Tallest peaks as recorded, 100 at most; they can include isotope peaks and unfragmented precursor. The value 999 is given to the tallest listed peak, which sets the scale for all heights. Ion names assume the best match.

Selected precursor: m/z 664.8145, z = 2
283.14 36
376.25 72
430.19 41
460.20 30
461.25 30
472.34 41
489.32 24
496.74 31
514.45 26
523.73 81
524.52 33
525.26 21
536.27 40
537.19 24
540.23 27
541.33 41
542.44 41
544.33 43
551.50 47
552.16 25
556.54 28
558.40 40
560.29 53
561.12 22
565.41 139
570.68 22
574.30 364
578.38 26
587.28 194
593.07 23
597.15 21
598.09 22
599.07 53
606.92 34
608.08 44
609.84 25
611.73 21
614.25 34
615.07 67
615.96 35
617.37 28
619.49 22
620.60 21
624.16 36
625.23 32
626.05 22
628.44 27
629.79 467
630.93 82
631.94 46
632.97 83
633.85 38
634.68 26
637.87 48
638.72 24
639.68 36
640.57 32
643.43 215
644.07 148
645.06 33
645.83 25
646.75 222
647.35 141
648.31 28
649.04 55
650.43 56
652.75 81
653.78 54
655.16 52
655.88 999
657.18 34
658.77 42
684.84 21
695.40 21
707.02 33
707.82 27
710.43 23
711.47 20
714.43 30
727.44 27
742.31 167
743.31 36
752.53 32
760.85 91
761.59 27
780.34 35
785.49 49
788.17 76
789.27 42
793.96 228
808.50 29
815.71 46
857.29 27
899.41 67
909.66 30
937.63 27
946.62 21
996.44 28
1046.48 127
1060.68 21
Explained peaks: 283.14 y2, 430.19 y3, 472.34 b2, 587.28 b3, 655.88 parent-H2O++, 742.31 y6, 743.31 y6 isotope, 785.49 b5, 857.29 y7, 899.41 b6, 1046.48 b7
First choice: [TMT6plex]-ELDPTNM[Oxidation]TY
Estimated probability: 99%
Alternative assignments: none found
PTMs: a TMT 6/10/11-plex tag on the N-terminus and oxidation on M7
Molecular formula: C54[13C]4H90N11[15N]O21S
Mass error: -1.8 ppm
Matched intensity: 27%
Bond coverage: 5 of 8
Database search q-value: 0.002
Source protein: Stress-induced-phosphoprotein 1 (Stip1, O35814)
Organism: Rattus norvegicus
Peptide ends: one end was not made by the enzyme
Stretches of unproven order: E1-L2, P4-T5, T8-Y9

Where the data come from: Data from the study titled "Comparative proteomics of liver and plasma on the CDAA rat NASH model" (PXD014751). Biological source: Rattus norvegicus. Experimental condition: strain: Han Wistar (RjHan:WI); time: 12 weeks on diet; diet: CDAA and CSAA animals mixed in one TMT plex. Proteins were digested with trypsin. The mass spectrometer used was Orbitrap Fusion Lumos, with CID as the fragmentation method. MS2 resolution: low (0.5 m/z tolerance).